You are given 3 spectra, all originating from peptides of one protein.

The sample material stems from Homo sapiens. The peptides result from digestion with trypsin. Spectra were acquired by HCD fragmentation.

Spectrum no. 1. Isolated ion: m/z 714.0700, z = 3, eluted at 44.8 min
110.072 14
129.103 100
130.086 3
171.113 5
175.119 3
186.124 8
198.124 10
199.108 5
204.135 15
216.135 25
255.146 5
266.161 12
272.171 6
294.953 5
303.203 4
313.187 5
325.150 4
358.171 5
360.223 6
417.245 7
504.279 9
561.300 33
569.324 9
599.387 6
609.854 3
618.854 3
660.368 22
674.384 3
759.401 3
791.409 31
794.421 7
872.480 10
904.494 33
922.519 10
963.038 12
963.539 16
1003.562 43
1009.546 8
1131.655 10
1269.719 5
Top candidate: SKGQSSLALHKVIMVGSGGVGK (confidence 99%)
Labelled peaks:
110.072  H immonium
129.103  y1-18
130.086  y1-17
186.124  y2-18
198.124  b2-18
199.108  b2-17
204.135  y2
216.135  b2
255.146  b3-18
266.161  internal-HK
303.203  y3
360.223  y4
417.245  y5
504.279  y6
561.300  y7
569.324  b11^2+
609.854  b12-18^2+
618.854  b12^2+
660.368  y8
759.401  b8
791.409  y9
872.480  b9
904.494  y10
963.038  y20^2+
963.539  y20^2+ 13C
1003.562  y11
1009.546  b10
1131.655  y12

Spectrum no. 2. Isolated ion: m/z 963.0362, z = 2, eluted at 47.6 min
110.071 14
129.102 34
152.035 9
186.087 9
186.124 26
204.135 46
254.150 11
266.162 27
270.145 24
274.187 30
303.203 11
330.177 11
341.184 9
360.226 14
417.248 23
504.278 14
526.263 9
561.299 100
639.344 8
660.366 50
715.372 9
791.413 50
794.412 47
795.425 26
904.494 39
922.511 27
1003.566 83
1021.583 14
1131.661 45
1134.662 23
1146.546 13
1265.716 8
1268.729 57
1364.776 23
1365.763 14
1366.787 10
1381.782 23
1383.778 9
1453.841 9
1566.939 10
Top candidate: GQSSLALHKVIMVGSGGVGK (confidence 99%)
Labelled peaks:
110.071  H immonium
129.102  y1-18
186.087  b2
186.124  y2-18
204.135  y2
266.162  internal-HK
303.203  y3
360.226  y4
417.248  y5
504.278  y6
526.263  b6-18
561.299  y7
639.344  b7-18
660.366  y8
791.413  y9
794.412  b8
904.494  y10
922.511  b9
1003.566  y11
1021.583  b10
1131.661  y12
1134.662  b11
1265.716  b12
1268.729  y13
1364.776  b13
1381.782  y14

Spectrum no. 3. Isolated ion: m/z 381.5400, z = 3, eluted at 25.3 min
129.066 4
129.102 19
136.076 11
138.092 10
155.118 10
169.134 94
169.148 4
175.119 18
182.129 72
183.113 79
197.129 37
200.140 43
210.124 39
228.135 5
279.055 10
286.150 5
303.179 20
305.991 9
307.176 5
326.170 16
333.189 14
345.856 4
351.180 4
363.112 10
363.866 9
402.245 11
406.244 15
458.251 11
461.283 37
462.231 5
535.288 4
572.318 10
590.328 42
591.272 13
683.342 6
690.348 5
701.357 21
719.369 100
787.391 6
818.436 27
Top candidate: QVPVEEARSK (confidence 90%)
Labelled peaks:
129.102  y1-18
169.134  internal-VP-28
197.129  internal-VP
200.140  a2
210.124  b2-18
228.135  b2
307.176  b3-18
326.170  internal-PVE
351.180  y6-18^2+
406.244  b4-18
458.251  y8^2+
461.283  y4
535.288  b5-18
572.318  y5-18
590.328  y5
701.357  y6-18
719.369  y6
818.436  y7

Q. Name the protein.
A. Ras-related protein Ral-B (RALB, P11234).

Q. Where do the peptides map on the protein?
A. SKGQSSLALHKVIMVGSGGVGK (6-27), GQSSLALHKVIMVGSGGVGK (8-27), QVPVEEARSK (137-146).

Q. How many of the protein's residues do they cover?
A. 16% (32 of 206 residues).